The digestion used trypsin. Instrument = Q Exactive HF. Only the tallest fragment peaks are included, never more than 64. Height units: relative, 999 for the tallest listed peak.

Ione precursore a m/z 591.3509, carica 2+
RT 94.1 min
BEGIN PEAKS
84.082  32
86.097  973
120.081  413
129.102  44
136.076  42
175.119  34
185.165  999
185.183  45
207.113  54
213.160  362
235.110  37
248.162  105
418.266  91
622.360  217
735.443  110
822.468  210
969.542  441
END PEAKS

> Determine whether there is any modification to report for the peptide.
No modifications to list.

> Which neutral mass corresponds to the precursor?
The expression (m/z − 1.00728) × 2 evaluates to 1180.687 Da.

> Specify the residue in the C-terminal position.
Lysine [K].

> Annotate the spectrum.
y2 +TK = 248.162, y4 +GL = 418.266, y6 +GF = 622.360, y7 +L = 735.443, y8 +S = 822.468, y9 +F = 969.542, b2 +VI = 213.160, y1-H2O = 129.102, a2 = 185.165, int. FS-CO = 207.113, int. FS = 235.110, imm K-NH3 = 84.082, imm L/I = 86.097, imm F = 120.081

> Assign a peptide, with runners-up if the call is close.
VIFSLGFGLTK (confident)